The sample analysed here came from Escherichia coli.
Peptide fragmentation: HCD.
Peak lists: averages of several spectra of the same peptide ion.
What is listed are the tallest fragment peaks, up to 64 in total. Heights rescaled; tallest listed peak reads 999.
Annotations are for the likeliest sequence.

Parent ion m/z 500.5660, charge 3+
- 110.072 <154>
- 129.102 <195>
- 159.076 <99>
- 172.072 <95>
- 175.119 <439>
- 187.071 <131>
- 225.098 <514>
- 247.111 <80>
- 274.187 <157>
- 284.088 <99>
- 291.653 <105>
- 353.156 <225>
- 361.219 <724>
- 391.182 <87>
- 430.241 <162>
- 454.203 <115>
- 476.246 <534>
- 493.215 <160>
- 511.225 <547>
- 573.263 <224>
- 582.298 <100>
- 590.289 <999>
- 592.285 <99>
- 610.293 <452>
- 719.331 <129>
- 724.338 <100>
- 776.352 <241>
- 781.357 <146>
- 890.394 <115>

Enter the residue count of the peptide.
The peptide has 14 residues.

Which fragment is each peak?
y1 +R	175.12
y2 +V	274.19
y3 +S	361.22
y4 +N[Deamidated]	476.25
y5 +N	590.29
y6 +E	719.33
y7 +G	776.35
y8 +N	890.39
b2 +SH	225.10
b3 +Q	353.16
b4 +T	454.20
b5 +G	511.23
b6 +V	610.29
b7 +N	724.34
b8 +G	781.36
b8^2	391.18
y5-NH3	573.26
b5-H2O	493.22
b5-H2O^2	247.11
b6-H2O	592.29
a6	582.30
int TG	159.08
int NG	172.07
int GE	187.07
H immonium	110.07

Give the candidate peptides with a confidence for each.
  SHQTGVNGENN[Deamidated]SVR (confidence 98%)

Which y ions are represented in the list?
y1, y2, y3, y4, y5, y6, y7 and y8.